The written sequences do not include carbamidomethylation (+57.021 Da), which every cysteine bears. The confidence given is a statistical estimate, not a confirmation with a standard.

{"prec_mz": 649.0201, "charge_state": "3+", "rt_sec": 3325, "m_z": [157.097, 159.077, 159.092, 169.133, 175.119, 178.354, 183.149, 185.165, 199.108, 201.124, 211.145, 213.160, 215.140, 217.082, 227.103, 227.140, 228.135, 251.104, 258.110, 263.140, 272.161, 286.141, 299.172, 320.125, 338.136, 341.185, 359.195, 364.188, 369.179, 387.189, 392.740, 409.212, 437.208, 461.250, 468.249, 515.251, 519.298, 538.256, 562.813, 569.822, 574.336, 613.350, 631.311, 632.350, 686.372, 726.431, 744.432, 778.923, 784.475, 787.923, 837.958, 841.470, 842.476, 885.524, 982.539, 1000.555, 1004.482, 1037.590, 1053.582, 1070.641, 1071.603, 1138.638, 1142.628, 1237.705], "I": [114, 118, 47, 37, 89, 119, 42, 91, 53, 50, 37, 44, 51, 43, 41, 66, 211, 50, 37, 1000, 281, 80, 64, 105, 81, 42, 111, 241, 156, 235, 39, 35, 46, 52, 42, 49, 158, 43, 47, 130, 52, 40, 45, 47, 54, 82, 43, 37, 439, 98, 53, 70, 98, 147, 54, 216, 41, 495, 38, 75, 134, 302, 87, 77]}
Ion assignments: 175.119 -> y1 +R, 613.350 -> y4 +FYK, 726.431 -> y5 +L, 841.470 -> y6 +D, 1037.590 -> y8 +PV, 519.298 -> y8 2+, 1138.638 -> y9 +T, 569.822 -> y9 2+, 1237.705 -> y10 +V, 787.923 -> y13 2+ +SSY, 159.077 -> b2 +SA, 272.161 -> b3 +L, 778.923 -> y13-H2O 2+, 320.125 -> internal-SSY-H2O, 338.136 -> internal-SSY, 364.188 -> internal-YVT, 437.208 -> internal-VSSY
Candidate: SALVSSYVTPVDLFYKR - 0.99
Modifications: none
Calculated mass: 1944.0357 Da
Explained intensity: 34%
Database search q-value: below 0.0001
Precursor neutral mass: 1944.038 Da
Order not shown by the fragments: S1-A2, S5-Y7, P10-V11, F14-K16

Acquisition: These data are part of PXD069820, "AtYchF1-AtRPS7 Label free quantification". organism=Arabidopsis thaliana. Sample conditions: material: whole seedlings; time: 11 days old. For digestion, trypsin was used. Instrument: Orbitrap Fusion Lumos, HCD.